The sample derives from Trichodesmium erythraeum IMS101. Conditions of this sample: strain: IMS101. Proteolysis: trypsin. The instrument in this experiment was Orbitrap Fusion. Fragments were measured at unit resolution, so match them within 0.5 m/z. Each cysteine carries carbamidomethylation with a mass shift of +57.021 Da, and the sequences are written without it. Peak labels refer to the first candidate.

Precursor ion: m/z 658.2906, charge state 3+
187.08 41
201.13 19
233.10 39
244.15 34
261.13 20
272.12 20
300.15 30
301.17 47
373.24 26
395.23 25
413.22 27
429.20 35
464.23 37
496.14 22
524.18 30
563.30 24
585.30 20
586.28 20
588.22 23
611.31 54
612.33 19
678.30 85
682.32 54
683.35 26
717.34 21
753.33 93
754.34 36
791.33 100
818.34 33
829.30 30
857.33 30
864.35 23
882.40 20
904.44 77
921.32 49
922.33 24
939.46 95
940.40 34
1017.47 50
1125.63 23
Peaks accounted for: 244.15 -> y2 +PK, 301.17 -> y3 +G, 464.23 -> y4 +Y, 611.31 -> y5 +F, 682.32 -> y6 +A, 753.33 -> y7 +A, 882.40 -> y8 +E, 939.46 -> y9 +G, 588.22 -> b5, 864.35 -> b7 +FE, 921.32 -> b8 +G, 187.08 -> b2-H2O, 612.33 -> y5+i, 683.35 -> y6+i, 754.34 -> y7+i, 922.33 -> b8+i, 940.40 -> y9+i
Best match: M[Oxidation]GMDHFEGIGEAAFYGPK - weak; else MGM[Oxidation]DHFEGIGEAAFYGPK - weak
The peaks do not settle the modification site.
Protein: Threonine--tRNA ligase (thrS, Q115S7) | Protein positions: 418-435